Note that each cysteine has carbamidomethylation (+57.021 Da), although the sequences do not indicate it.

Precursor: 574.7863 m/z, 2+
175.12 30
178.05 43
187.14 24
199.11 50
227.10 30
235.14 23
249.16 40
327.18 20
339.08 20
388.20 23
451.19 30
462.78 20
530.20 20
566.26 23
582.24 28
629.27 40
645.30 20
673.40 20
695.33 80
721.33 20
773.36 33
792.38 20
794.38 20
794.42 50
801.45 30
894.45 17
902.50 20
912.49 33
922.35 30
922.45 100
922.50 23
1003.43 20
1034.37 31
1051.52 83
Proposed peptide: PEQVEVYER
Assignment confidence: 30%
Other candidates: nothing close
Measured neutral mass: 1147.558 Da
Identified fragments: [(199.11, "a2"), (227.10, "b2"), (566.26, "precursor-NH3 2+"), (695.33, "y5"), (922.45, "y7"), (1051.52, "y8")]

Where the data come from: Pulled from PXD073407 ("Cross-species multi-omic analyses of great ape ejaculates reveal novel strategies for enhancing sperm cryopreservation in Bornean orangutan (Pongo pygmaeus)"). Species in the dataset: Pan troglodytes and Pongo pygmaeus. Experimental condition: material: sperm cells. Proteolysis: trypsin. Instrument = Orbitrap Fusion.